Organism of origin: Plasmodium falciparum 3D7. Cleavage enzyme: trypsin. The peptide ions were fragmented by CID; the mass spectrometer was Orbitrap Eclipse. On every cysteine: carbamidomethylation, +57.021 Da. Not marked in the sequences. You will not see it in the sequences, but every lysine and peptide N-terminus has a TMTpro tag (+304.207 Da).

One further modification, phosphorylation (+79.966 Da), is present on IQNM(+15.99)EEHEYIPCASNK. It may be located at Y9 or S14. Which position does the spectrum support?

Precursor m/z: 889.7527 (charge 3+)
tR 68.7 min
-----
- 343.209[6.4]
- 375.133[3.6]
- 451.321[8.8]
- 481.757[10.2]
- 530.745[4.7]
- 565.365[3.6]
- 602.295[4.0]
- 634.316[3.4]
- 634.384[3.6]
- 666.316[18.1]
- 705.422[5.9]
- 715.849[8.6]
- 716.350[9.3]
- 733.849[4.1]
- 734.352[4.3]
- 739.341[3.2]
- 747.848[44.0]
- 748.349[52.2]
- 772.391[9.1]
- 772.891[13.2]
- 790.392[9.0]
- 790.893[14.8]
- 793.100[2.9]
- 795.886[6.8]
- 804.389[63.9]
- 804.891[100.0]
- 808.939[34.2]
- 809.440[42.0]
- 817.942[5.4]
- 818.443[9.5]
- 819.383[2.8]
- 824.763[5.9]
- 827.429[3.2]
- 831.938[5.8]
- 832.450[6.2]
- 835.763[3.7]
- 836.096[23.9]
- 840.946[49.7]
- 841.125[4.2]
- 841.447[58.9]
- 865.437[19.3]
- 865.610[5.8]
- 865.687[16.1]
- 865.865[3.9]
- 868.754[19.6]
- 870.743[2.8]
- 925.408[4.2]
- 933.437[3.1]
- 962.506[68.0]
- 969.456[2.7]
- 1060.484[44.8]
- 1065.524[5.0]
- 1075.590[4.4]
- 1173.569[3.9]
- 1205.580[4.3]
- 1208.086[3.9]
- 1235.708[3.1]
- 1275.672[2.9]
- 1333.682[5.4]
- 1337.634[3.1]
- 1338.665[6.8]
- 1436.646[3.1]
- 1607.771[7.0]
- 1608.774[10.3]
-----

Result: site S14, IQNM(+15.99)EEHEYIPCAS(+79.97)NK. Supporting ion data: b9^2 at 747.848, b10^2 at 804.389 and y6 at 1060.484. Fit: S14, not Y9.

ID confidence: 99%
What each peak is: b10^2 13C at 804.89; y6-98 at 962.51; b10^2 at 804.39; b9^2 13C at 748.35; y6 at 1060.48; b9^2 at 747.85; b8^2 at 666.32; b10 13C at 1608.77; y6-98^2 at 481.76; y1 at 451.32; b10 at 1607.77; y4-98 at 705.42; b6 at 1065.52; y6^2 at 530.75; y7-98 at 1075.59; y7 at 1173.57; y2 at 565.37; y3-98 at 634.38; b9-17^2 at 739.34